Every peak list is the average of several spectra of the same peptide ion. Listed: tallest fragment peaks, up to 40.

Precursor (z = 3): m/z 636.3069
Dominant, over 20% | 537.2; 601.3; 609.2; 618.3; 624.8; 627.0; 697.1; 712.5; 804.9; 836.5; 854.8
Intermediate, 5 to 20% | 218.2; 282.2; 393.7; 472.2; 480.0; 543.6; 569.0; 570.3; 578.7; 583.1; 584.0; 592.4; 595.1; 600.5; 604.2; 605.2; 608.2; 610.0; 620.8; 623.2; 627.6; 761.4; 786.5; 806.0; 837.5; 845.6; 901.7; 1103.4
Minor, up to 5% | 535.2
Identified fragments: 218.2 = y(2) +AK; 786.5 = y(7); 393.7 = y(7)^2+; 901.7 = y(8) +D; 595.1 = y(11)^2+ +STV; 697.1 = y(13)^2+ +GM(+15.99); 761.4 = y(14)^2+ +E; 804.9 = y(15)^2+ +S; 537.2 = y(15)^3+; 854.8 = y(16)^2+ +V; 570.3 = y(16)^3+; 282.2 = b(3)-NH3; 1103.4 = b(11)-H2O; 609.2 = b(12)-H2O^2+; 836.5 = b(16)-H2O^2+; 845.6 = b(16)^2+ or y(16)-H2O^2+
Putative peptide: QAVSEGM(+15.99)STVDLPKDDAK
Probability correct: 0.99
Modified residues: oxidation on M7
Chemical formula: C78H131N21O32S
Theoretical neutral mass: 1905.8990 Da
Intensity explained: 61%
Backbone bonds with an ion: 8 of 17
From protein: NAD-dependent malic enzyme (mae2, P40375)

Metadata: Material from Schizosaccharomyces pombe was analysed. Fragmentation was done with CID. Fragments were measured at unit resolution, so match them within 0.5 m/z.